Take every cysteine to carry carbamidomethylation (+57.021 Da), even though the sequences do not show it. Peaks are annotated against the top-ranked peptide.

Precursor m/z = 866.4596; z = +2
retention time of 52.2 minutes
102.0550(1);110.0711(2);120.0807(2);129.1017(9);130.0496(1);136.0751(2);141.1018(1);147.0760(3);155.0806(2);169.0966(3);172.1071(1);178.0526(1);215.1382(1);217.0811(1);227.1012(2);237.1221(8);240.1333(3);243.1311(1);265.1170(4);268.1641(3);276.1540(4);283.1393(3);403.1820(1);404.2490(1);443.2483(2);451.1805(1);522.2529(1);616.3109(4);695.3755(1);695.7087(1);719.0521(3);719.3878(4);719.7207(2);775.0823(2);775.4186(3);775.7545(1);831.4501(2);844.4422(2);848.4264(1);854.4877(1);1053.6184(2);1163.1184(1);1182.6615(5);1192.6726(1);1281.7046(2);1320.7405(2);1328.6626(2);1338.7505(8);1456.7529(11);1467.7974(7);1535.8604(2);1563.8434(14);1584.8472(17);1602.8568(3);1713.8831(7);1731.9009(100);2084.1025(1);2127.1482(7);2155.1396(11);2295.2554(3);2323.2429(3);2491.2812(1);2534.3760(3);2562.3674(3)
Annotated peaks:
276.15,y2
404.25,y3
854.49,y6
1053.62,y8
1182.66,y9
1338.75,y11
1467.80,y12
265.12,b2
451.18,b4
1328.66,b11
1456.75,b12
1584.85,b13
130.05,y1-H2O
1320.74,y11-H2O
237.12,a2
1731.90,parent
102.06,Imm-E
120.08,Imm-F
136.08,Imm-Y
Possible peptides:
#1 TYEGVEAKRFFKKE (99%)
Chemical formula: C80H122N20O23
Calculated monoisotopic mass: 1730.8992 Da
Mass error: +3.2 ppm
From protein: Fatty acid-binding protein, intestinal (Fabp2, P55050)
Observed mass: 1730.905 Da
Residues the ladder does not order: T1-Y2, A7-K8, R9-F11

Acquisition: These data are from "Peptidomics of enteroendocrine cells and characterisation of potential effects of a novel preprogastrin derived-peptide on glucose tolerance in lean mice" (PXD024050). The analysed material came from Mus musculus. The analysis was done without digesting the sample with a protease. Source instrument: Q Exactive.